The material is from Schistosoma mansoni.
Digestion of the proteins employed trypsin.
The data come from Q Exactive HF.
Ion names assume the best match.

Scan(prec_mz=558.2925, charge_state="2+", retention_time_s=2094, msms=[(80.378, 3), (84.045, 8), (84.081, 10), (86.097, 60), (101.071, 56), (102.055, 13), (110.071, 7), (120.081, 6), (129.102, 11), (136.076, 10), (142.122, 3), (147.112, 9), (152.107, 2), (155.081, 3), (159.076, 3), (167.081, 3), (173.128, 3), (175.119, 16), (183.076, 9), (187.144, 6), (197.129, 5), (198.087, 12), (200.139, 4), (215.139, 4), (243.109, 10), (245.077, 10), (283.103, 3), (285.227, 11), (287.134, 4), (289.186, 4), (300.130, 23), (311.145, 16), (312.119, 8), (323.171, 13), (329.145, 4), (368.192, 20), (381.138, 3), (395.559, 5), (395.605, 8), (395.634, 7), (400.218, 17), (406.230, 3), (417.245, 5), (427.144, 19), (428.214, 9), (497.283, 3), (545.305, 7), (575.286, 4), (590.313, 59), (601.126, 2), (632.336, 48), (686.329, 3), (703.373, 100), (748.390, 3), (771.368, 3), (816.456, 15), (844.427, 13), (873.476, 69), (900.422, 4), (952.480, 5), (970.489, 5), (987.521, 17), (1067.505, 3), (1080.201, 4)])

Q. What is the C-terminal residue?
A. It is arginine (R).

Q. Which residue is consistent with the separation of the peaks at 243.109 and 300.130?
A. The separation is 57.021, consistent with glycine (G) at residue mass 57.021.

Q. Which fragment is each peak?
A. 84.045 E-H2O immonium | 86.097 L/I immonium | 101.071 a1 | 102.055 E immonium | 159.076 int. AS | 175.119 y1 | 243.109 b2 | 283.103 b3-NH3 | 287.134 y2-NH3 | 300.130 b3 | 400.218 y3-NH3 | 417.245 y3 | 545.305 y4 | 632.336 y5 | 703.373 y6 | 816.456 y7 | 873.476 y8 | 970.489 y9-NH3 | 987.521 y9

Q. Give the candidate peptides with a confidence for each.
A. (cam)-ANGLASQLER
Posterior probability: 85%
Competing matches: other, 15%